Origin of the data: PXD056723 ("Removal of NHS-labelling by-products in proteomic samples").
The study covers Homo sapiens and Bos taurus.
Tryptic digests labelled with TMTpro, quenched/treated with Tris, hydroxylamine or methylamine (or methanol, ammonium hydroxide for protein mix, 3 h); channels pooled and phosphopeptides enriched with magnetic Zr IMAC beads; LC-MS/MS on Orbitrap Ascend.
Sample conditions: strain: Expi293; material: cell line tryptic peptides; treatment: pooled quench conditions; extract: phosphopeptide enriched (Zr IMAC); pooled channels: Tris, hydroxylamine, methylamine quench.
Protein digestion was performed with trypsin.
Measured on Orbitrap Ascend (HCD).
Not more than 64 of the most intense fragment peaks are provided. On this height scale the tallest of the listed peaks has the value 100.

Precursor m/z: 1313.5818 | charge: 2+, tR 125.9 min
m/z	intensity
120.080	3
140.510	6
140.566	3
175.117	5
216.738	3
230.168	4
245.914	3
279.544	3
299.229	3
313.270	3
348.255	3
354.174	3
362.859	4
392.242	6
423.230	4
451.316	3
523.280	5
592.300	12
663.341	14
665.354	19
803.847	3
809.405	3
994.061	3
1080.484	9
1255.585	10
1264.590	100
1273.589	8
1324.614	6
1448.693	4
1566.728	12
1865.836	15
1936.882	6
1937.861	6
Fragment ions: y1 +R (175.117); y3 +FT (423.230); y5 +LE (665.354); y9 (1080.484); y11 +MI (1324.614); y13 +LE (1566.728); y16 +PSD (1865.836); y17 +A (1936.882); b1 +[TMTpro]-S (392.242); b2 +M (523.280); b3-H3PO4 (592.300); b4-H3PO4 (663.341); b11-H3PO4 (1448.693); p-H3PO4++ (1264.590); imm F (120.080)
Shortlist:
1) [TMTpro]-SMS[Phospho]APSDLEMIGNEDLEFTR (confident)
Modifications: a TMTpro tag on the N-terminus and phosphorylation on S3; Calculated mass: 2625.1664 Da; Mass error: -6.6 ppm; Backbone bonds with an ion: 10 of 19; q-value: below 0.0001; Residues the ladder does not order: P5-D7, L8-E9, M10-I11, G12-D15, L16-E17, F18-T19